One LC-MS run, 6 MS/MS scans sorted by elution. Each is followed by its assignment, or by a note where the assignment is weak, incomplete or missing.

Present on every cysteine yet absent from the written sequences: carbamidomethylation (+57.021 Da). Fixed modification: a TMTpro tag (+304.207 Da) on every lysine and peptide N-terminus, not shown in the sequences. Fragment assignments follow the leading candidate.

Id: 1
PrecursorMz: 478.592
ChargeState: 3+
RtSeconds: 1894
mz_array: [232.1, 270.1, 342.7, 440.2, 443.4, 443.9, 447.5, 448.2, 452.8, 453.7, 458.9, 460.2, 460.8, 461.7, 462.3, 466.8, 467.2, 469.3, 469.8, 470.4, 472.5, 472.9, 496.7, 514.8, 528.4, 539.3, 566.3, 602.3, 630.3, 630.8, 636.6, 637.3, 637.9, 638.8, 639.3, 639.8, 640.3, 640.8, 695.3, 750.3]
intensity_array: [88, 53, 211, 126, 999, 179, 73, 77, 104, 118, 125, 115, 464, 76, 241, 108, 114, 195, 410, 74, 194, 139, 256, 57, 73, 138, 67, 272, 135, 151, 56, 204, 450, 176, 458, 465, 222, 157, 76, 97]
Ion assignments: nothing assigned
Potential peptides: no reliable match

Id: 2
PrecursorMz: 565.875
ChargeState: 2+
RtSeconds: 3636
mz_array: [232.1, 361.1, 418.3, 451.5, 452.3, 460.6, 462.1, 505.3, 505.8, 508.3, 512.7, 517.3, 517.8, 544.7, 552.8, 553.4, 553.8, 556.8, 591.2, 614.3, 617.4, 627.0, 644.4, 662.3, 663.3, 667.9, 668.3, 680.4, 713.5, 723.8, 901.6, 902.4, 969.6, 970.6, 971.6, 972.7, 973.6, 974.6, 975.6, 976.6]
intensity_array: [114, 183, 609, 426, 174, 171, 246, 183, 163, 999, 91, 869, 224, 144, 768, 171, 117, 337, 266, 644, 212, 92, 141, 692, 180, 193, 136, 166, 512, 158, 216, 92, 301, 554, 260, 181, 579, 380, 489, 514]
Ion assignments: nothing assigned
Potential peptides: no peptide assigned

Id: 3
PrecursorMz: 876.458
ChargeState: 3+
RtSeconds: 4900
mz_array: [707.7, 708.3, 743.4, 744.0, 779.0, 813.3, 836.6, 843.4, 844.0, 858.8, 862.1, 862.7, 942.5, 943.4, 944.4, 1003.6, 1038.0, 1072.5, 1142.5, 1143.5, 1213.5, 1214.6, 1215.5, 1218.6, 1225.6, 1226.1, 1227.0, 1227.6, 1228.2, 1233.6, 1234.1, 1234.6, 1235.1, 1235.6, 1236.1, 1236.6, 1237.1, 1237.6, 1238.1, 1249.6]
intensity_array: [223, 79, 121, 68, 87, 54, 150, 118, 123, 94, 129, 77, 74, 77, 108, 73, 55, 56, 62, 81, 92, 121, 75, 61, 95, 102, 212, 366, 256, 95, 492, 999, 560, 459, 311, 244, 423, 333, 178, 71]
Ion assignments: nothing assigned
Potential peptides: no confident match

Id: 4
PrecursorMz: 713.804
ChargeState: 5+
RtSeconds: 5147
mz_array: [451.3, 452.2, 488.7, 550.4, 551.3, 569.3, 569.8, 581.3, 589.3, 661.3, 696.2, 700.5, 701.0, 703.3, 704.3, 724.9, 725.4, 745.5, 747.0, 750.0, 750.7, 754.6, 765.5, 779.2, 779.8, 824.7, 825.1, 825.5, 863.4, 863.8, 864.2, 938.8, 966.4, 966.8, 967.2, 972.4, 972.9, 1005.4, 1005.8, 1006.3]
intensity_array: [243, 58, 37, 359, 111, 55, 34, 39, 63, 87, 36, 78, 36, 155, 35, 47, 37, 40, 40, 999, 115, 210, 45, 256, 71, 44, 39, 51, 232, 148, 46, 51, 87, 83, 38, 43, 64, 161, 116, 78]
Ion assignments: nothing assigned
Potential peptides: not identified

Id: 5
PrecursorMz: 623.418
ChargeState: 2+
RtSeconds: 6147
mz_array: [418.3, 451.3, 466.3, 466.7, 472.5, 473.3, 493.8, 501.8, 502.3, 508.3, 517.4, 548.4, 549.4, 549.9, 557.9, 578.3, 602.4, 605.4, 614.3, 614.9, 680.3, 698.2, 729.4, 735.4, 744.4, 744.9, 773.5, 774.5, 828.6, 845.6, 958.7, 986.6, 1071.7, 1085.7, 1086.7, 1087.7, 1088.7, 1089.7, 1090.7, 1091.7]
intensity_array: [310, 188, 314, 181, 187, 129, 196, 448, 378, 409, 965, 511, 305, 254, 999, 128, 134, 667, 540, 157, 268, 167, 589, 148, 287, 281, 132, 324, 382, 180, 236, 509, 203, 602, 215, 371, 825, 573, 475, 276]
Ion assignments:
602.4  y5
828.6  y7
418.3  b1
451.3  b5²⁺
958.7  b6
1071.7  b7
614.3  precursor-H2O²⁺
Potential peptides:
1) LLITRGLR [80%]
2) anything else [20%]

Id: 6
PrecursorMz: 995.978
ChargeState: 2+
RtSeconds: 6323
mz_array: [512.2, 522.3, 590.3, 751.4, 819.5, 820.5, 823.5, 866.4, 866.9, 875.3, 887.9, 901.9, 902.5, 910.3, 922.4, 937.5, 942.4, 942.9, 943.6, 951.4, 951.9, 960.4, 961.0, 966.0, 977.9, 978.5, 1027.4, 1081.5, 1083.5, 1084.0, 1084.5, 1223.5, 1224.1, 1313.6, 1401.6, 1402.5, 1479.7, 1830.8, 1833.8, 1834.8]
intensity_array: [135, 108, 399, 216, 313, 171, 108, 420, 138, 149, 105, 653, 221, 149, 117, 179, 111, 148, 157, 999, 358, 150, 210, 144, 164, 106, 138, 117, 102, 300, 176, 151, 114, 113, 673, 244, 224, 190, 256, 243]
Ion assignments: nothing assigned
Potential peptides: not identified

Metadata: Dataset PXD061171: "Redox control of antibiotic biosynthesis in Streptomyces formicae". The sample is from Streptomyces formicae. Recorded for this sample: material: whole-cell biomass; medium: SFM agar; time: 5 days growth. Proteins were cut into peptides with trypsin. Acquisition: CID on Orbitrap Eclipse. Fragment masses are of low resolution, good to about 0.5 m/z.